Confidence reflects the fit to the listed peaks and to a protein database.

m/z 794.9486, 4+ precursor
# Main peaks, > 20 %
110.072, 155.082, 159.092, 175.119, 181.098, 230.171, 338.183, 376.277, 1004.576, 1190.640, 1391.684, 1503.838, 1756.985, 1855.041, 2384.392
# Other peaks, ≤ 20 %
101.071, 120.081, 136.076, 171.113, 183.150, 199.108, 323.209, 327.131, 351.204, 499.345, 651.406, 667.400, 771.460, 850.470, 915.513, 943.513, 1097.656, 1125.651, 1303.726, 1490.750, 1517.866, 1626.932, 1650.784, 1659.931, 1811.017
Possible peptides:
1) GLQK(+229.16)DSGPLPTPPGVSLLGEPPK(+229.16)DYR 90%
Formula: C138[13C]8H236N34[15N]2O42
Monoisotopic mass: 3175.7647 Da
Matched intensity: 54%
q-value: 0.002
Ion assignments: 175.119 is y1; 338.183 is y2; 1004.576 is y6; 1190.640 is y8; 1303.726 is y9; 1503.838 is y11; 1659.931 is y13; 1756.985 is y14; 171.113 is b2; 771.460 is b5; 915.513 is b7; 1125.651 is b9; 1517.866 is b13; 1097.656 is a9; 351.204 is internal PPGV; 667.400 is internal PPK(+229.16)D; 101.071 is imm Q; 136.076 is imm Y; 230.171 is whole tag

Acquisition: In terms of species, the sample is from Homo sapiens. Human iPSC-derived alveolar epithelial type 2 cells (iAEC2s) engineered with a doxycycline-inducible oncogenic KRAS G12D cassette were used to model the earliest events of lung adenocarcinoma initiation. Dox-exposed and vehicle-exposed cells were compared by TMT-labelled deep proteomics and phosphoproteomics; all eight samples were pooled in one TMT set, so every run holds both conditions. Sample details: strain: iPSC line with NKX2-1 GFP and SFTPC tdTomato reporters; material: iPSC-derived alveolar epithelial type 2 cells; genotype: doxycycline-inducible KRAS G12D in AAVS1; extract: whole proteome; tmt mix: doxycycline vs vehicle. The protein sample was treated with trypsin for digestion. Source instrument: Q Exactive HF-X. The peak lists were processed by MaxQuant, which moves fragments of known charge to their 1+ m/z.